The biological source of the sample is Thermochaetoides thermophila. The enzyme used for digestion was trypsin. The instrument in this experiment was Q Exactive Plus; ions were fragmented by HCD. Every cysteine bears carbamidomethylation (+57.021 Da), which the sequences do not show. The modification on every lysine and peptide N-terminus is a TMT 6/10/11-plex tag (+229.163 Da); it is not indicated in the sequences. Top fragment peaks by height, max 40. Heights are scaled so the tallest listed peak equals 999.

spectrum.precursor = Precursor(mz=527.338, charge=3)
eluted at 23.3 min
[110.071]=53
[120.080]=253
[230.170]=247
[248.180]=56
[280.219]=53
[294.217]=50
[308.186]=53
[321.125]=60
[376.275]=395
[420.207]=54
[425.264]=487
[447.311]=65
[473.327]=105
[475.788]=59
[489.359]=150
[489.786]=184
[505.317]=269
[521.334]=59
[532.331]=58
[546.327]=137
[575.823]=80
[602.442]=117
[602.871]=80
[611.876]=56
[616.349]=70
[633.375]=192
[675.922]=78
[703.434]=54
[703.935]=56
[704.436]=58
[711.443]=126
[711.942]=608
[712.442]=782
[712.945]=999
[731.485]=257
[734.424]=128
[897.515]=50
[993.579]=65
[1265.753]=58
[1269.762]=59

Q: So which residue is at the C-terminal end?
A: Lysine, i.e. K.

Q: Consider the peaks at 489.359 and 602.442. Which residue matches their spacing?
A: The peaks are 113.083 apart, matching leucine or isoleucine (L/I) with residue mass 113.084.

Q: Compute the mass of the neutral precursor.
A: 1578.992 Da, calculated as (m/z − 1.00728) × 3.

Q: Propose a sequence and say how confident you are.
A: KFDELLK (secure, 99%)

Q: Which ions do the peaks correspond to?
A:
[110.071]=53 unknown
[120.080]=253 Imm-F
[230.170]=247 intact tag
[248.180]=56 unknown
[280.219]=53 unknown
[294.217]=50 b1^2
[308.186]=53 unknown
[321.125]=60 unknown
[376.275]=395 y1
[420.207]=54 unknown
[425.264]=487 b3^2
[447.311]=65 unknown
[473.327]=105 unknown
[475.788]=59 unknown
[489.359]=150 y2
[489.786]=184 b4^2
[505.317]=269 unknown
[521.334]=59 precursor-H2O^3
[532.331]=58 unknown
[546.327]=137 b5^2
[575.823]=80 unknown
[602.442]=117 y3
[602.871]=80 b6^2
[611.876]=56 unknown
[616.349]=70 unknown
[633.375]=192 unknown
[675.922]=78 unknown
[703.434]=54 unknown
[703.935]=56 unknown
[704.436]=58 unknown
[711.443]=126 unknown
[711.942]=608 unknown
[712.442]=782 unknown
[712.945]=999 unknown
[731.485]=257 y4
[734.424]=128 unknown
[897.515]=50 unknown
[993.579]=65 y6
[1265.753]=58 unknown
[1269.762]=59 unknown

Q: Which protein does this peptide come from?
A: trimethyllysine dioxygenase (CTHT_0067480, G0SGT3, Chaetomium thermophilum), residues 408 to 414.